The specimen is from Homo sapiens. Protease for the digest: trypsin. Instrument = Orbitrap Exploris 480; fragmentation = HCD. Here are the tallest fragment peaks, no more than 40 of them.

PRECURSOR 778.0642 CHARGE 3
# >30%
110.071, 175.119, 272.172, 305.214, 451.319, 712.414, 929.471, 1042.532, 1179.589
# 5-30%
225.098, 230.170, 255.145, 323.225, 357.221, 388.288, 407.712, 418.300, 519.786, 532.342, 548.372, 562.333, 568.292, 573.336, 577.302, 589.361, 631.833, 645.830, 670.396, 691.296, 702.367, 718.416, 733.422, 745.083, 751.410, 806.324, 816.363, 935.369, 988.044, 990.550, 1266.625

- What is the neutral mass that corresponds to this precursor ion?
  Neutral mass = 3 × (m/z − 1.00728) = 2331.171 Da.

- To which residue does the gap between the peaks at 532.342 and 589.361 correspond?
  Gap of 57.019 observed, consistent with residue mass 57.021 for glycine (G).

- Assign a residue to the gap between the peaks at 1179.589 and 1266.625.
  Taking the difference yields 87.036, in agreement with serine (S), residue mass 87.032.

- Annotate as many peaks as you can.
  y1 +R 175.119, y2 +P 272.172, y5 +STI 573.336, y6 +Y[+79.9663] 816.363, y8 +LL 1042.532, y9 +H 1179.589, y10 +S 1266.625, b1 +[+304.2071]-L 418.300, b2 +N 532.342, b3 +G 589.361, b8++ 577.302, b9++ +H 645.830, b10++ +L 702.367, y2-NH3 255.145, b8-H2O++ 568.292, int. HS 225.098, H immonium 110.071, cleaved tag 305.214

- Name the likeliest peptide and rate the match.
  [+304.2071]-LNGPQDHSHLLY[+79.9663]STIPR [almost certain]

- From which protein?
  Catenin delta-1 (CTNND1, O60716), residues 85 to 101.